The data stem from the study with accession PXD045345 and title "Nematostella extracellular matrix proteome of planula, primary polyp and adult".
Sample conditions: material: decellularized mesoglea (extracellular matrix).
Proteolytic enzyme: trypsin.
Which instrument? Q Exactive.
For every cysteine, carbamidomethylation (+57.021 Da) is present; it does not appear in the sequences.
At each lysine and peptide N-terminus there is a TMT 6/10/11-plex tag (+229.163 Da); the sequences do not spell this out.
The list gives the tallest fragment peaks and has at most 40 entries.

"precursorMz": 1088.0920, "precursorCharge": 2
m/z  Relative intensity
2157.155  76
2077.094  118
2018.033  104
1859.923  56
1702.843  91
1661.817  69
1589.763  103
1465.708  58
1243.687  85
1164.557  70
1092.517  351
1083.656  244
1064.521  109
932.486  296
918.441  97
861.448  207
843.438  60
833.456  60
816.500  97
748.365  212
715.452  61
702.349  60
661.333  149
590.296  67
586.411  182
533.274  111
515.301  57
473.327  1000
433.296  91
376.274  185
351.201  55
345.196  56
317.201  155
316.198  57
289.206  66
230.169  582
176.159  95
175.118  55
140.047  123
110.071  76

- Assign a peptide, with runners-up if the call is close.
  SSEGASLACPGLTELPK
Probability correct: 0.99
Next best: none in contention

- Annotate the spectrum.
  230.169 is cleaved tag; 289.206 is a1; 317.201 is b1; 376.274 is y1; 473.327 is y2; 533.274 is b3; 586.411 is y3; 590.296 is b4; 661.333 is b5; 715.452 is y4; 748.365 is b6; 816.500 is y5; 833.456 is a7; 843.438 is b7-H2O; 861.448 is b7; 932.486 is b8; 1064.521 is a9; 1083.656 is y8; 1092.517 is b9; 1243.687 is y9; 1589.763 is b14; 1702.843 is b15

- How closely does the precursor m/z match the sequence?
  The m/z should be 1088.0902 in theory, so the error is +1.6 ppm.

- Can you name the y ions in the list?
  y1, y2, y3, y4, y5, y8 and y9.

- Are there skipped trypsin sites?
  The peptide contains none.